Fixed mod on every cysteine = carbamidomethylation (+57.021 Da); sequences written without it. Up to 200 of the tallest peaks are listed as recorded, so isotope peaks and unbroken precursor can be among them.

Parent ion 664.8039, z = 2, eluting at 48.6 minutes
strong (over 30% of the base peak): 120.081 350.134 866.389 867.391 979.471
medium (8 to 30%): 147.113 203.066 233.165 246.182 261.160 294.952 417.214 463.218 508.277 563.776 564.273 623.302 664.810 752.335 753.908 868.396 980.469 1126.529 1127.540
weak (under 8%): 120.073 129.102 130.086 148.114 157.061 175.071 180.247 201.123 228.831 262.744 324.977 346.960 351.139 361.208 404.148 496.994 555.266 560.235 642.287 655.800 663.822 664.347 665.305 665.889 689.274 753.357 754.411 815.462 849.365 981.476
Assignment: SDFLNEDFDVK - secure, 99%
PTMs: none
Formula: C59H85N13O22
Calculated monoisotopic mass: 1327.5932 Da
Error: +0.0 ppm
Matched intensity: 77%
From protein: Conserved oligomeric Golgi complex subunit 5 (COG5, Q9UP83)
Position in protein: 66-76
Organism: Homo sapiens
Precursor neutral mass: 1327.593 Da
Residues whose order the peaks leave open: S1-D2, N5-E6
What each peak is:
120.081: F immonium
129.102: y1-18
130.086: y1-17
147.113: y1
175.071: a2
203.066: b2
233.165: internal FL-28
246.182: y2
261.160: internal FL
350.134: b3
351.139: b3 M+1
361.208: y3
463.218: b4
508.277: y4
560.235: b5-17
563.776: y9^2
564.273: y9^2 M+1
623.302: y5
655.800: p-18^2
689.274: b6-17
849.365: y7-17
866.389: y7
867.391: y7 M+1
868.396: y7 M+2
979.471: y8
980.469: y8 M+1
981.476: y8 M+2

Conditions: Sampled organism(s): Homo sapiens. Precursor fragmentation: HCD.